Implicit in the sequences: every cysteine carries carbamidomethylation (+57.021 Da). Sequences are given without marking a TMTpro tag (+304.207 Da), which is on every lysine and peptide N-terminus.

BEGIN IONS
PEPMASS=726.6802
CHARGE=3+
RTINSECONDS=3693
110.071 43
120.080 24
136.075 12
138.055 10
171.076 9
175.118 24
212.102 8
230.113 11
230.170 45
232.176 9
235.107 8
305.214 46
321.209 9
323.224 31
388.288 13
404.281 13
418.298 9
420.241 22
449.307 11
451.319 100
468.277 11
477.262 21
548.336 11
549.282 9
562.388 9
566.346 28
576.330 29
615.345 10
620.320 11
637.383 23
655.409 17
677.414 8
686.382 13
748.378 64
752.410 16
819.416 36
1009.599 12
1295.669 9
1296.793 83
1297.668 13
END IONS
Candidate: DGVGDACQGDFDADK
Probability: 0.99
Could also be: -
Mass error: -0.2 ppm
Cleavages seen: 9 of 14
Neutral mass: 2177.019 Da
Order not fixed by the main ion series: G4-D5, C7-F11
What each peak is:
120.080,F immonium
305.214,cleaved tag
420.241,b1
451.319,y1
477.262,b2
548.336,a3
566.346,y2
576.330,b3
615.345,b4-H2O
637.383,y3
748.378,b5
752.410,y4
819.416,b6

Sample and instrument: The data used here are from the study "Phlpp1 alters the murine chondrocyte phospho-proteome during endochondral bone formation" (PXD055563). Species sampled: Mus musculus. Protease for the digest: trypsin. The instrument was Orbitrap Fusion Lumos.